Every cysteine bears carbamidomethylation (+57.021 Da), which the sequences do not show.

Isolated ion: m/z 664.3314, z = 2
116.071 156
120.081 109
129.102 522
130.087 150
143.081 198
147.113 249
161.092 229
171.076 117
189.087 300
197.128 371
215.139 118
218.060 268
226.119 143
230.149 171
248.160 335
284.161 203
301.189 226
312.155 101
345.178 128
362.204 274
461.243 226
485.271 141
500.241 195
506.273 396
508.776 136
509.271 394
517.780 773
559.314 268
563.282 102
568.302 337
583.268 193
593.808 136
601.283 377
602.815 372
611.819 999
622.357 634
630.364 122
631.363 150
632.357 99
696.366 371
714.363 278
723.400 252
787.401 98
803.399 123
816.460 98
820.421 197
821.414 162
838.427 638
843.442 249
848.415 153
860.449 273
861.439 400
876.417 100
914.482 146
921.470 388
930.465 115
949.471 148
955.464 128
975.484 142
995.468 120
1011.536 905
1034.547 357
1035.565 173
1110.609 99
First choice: GCVPAFHGVVER, probability 99%
Modifications: only the fixed ones
Monoisotopic mass: 1326.6503 Da
Mass error: -1.5 ppm
Backbone bonds with an ion: 6 of 11
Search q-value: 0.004
Protein: Inositol-trisphosphate 3-kinase A (Itpka, P17105)
Location: 227-238
Order not shown by the fragments: G1-C2, G8-R12
Labelled peaks:
mz,ion
559.31,y5
696.37,y6
843.44,y7
914.48,y8
1011.54,y9
506.27,y9 2+
1110.61,y10
218.06,b2
485.27,y4-NH3
120.08,immonium F

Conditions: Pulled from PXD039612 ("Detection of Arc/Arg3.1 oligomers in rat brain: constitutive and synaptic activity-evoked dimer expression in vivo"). The sample was taken from Rattus norvegicus. The sample was digested using trypsin. MS2 spectra: HCD, acquired on Orbitrap Exploris 480.